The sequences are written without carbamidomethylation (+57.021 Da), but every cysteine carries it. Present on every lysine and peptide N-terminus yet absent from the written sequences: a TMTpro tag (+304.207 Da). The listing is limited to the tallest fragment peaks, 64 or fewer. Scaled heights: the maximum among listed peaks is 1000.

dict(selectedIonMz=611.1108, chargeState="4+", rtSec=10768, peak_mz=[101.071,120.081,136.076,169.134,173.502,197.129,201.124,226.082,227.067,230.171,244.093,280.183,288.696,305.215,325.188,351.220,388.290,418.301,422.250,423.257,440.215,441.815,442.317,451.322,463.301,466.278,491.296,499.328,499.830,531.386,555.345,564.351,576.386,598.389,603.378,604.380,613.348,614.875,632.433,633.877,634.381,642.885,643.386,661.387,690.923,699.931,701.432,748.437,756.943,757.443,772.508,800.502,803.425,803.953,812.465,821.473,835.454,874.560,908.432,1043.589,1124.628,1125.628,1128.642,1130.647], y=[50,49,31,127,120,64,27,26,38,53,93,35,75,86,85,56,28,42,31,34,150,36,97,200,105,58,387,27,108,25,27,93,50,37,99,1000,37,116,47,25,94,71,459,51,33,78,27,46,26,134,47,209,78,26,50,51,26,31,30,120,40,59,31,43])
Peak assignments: 451.322 is y1 +K, 442.317 is y2++ +K, 499.830 is y3++ +D, 564.351 is y4++ +E, 614.875 is y5++ +T, 643.386 is y6++ +G, 699.931 is y7++ +L, 757.443 is y8++ +D, 821.473 is y9++ +Q, 491.296 is b1 +W, 604.380 is b2 +L, 701.432 is b3 +P, 800.502 is b4 +V, 1043.589 is b6 +QD, 555.345 is y4-H2O++, 634.381 is y6-H2O++, 690.923 is y7-H2O++, 748.437 is y8-H2O++, 812.465 is y9-H2O++, 463.301 is a1, 576.386 is a2, 772.508 is a4, 169.134 is internal PV-CO, 197.129 is internal PV, 244.093 is internal QD, 325.188 is internal PVQ, 440.215 is internal PVQD, 101.071 is immonium Q, 305.215 is tag ion
Peptide call: WLPVQDLGTEDKK, probability 99%
Modifications: only the fixed ones
Elemental formula: C93[13C]21H184N20[15N]6O31
Monoisotopic mass: 2440.4147 Da
Taxon: Mus musculus
Order not fixed by the main ion series: none

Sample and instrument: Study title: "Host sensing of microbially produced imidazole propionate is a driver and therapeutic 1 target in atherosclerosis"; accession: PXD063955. Taxon: Mus musculus. Digestion enzyme: trypsin. Measured on Orbitrap Fusion (HCD).